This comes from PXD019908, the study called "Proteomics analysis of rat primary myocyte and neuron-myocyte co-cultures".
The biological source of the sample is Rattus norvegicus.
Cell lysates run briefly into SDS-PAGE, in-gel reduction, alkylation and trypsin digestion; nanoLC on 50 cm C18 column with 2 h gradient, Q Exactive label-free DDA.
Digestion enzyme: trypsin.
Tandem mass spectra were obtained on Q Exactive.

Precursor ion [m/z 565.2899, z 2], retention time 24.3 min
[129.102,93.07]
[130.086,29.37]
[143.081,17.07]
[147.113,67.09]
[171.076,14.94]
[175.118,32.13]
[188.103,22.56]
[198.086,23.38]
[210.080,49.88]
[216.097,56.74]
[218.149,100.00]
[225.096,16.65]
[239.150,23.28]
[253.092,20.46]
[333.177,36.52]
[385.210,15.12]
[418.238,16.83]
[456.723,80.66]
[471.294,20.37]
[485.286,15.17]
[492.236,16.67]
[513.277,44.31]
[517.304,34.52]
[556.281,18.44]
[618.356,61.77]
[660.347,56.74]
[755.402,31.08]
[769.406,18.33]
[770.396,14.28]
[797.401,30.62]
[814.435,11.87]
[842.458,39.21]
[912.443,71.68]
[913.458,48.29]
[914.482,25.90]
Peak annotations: y1 147.113, y2 218.149, y3 333.177, b4 513.277, b5 660.347, b6 797.401, b7 912.443, b7++ 456.723, b8++ 492.236, y1-H2O 129.102, y1-NH3 130.086, b2-NH3 239.150, a4 485.286, a6 769.406, precursor-H2O++ 556.281, internal HD-CO 225.096, internal HD 253.092
Potential peptides:
#1 VRQEFHDAK, probability 0.99
Precursor mass error: -2.1 ppm
Share of listed intensity explained: 58%
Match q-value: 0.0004
Residues whose order the peaks leave open: V1-E4